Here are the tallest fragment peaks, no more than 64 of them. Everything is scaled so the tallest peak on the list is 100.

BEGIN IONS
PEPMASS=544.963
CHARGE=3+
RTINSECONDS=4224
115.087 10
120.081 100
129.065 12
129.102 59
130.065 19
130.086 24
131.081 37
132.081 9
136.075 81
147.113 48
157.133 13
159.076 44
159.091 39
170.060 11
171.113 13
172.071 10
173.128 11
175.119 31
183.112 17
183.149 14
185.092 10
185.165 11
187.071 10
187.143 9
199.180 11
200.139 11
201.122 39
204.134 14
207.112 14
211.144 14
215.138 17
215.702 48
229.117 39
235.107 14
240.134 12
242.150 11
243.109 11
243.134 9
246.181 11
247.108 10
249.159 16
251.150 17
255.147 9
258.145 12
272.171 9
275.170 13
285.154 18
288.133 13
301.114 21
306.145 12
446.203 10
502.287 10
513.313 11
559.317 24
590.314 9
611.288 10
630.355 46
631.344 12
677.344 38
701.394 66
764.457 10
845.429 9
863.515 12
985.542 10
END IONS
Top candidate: SAASFALGNIAAGNLQK, 90%
Chemical formula: C71H117N21O23
Matched intensity: 41%
Measured neutral mass: 1631.867 Da
Order not fixed by the main ion series: S1-A2, A3-L7, G8-I10, G13-L15
Peak identities: 120.081 imm. F | 129.102 y1-H2O | 130.086 y1-NH3 | 131.081 a2 | 147.113 y1 | 159.076 b2 | 242.150 internal ALG | 243.109 internal AGN | 258.145 y2-NH3 | 275.170 y2 | 285.154 internal LGN | 288.133 internal ASF-H2O | 306.145 internal ASF | 446.203 b5-H2O | 559.317 y5 | 630.355 y6 | 701.394 y7 | 985.542 y10

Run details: Cleavage enzyme: trypsin. The mass spectrometer used was Q Exactive HF-X, with HCD as the fragmentation method.